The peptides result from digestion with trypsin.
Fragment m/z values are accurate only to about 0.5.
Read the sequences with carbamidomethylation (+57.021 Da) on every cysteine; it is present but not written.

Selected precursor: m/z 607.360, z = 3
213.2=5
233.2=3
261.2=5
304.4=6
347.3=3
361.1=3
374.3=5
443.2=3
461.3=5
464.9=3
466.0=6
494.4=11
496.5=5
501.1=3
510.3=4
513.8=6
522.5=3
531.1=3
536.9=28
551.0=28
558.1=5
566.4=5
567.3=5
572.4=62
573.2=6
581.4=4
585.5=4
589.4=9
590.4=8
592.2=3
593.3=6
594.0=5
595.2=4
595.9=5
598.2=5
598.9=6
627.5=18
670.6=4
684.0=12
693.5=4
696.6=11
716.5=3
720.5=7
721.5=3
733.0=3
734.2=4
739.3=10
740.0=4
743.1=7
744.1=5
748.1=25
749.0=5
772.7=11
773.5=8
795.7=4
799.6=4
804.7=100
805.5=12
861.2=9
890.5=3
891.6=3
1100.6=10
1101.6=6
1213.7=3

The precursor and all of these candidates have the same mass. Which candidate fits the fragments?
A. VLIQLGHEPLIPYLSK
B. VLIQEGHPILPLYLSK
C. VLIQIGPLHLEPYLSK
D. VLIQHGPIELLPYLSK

A, VLIQLGHEPLIPYLSK.

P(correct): 99%
Fragment assignments:
347.3 y3
510.3 y4
720.5 y6
466.0 y8(2+)
627.5 y11(2+)
684.0 y12(2+)
748.1 y13(2+)
804.7 y14(2+)
536.9 y14(3+)
861.2 y15(2+)
213.2 b2
567.3 b5
890.5 b8
494.4 b9(2+)
1100.6 b10
551.0 b10(2+)
1213.7 b11
589.4 y5-H2O
739.3 y13-H2O(2+) or y13-NH3(2+)
721.5 y6+i
1101.6 b10+i